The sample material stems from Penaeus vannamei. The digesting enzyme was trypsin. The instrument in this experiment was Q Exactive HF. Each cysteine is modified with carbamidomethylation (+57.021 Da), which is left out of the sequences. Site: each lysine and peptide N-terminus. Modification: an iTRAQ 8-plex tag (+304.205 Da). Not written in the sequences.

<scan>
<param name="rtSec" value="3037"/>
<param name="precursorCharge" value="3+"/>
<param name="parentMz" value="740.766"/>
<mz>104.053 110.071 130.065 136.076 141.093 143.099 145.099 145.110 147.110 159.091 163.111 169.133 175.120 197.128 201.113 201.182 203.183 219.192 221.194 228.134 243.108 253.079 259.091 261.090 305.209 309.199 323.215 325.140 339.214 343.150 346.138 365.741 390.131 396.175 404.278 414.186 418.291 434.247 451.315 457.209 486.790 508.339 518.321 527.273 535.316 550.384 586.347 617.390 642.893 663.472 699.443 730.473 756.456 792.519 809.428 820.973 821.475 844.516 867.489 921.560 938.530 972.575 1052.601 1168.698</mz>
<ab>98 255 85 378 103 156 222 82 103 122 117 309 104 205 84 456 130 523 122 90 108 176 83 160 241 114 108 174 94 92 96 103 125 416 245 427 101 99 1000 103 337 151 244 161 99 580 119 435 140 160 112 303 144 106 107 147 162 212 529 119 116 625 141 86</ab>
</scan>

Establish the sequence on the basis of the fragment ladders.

Given a precursor m/z of 740.766 and a charge of 3+, the neutral mass equals 2219.276 Da.

y ladder (C-terminus first), start = water + proton (19.018):
y1 451.315: +432.297 = K(+304.21)
y2 550.384: +99.069 = V
y3 663.472: +113.088 = L/I
y4 792.519: +129.047 = E
y5 921.560: +129.041 = E
y6 1052.601: +131.041 = M
The last y ion falls 1167.68 short of MH+, which corresponds to residues left unassigned

The b series goes from the N-terminus, and its starting value is a proton (1.007):
b1 404.278: +403.271 = V with the terminal +304.21
b2 518.321: +114.043 = N
b3 617.390: +99.069 = V
b4 730.473: +113.083 = L/I
b5 844.516: +114.043 = N
b6 972.575: +128.059 = Q
b8 1168.698: +196.123 = a gap, perhaps P + V

These singly charged ions give only part of the sequence: VNVLNQ[gap 196.123]MEELVK. L is written for L/I.

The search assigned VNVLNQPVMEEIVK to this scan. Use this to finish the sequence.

196.123: PV, 196.121 by calculation
Calculated mass 2219.281 Da; observed 2219.276 Da.

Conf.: 0.99
What each peak is:
* 451.32 = y(1)
* 972.58 = b(6)
* 550.38 = y(2)
* 617.39 = b(3)
* 730.47 = b(4)
* 404.28 = b(1)
* 518.32 = b(2)
* 305.21 = intact tag
* 844.52 = b(5)
* 663.47 = y(3)
* 1052.60 = y(6)
* 390.13 = int MEE
* 921.56 = y(5)
* 792.52 = y(4)
* 457.21 = int PVME
* 104.05 = immonium M
* 1168.70 = b(8)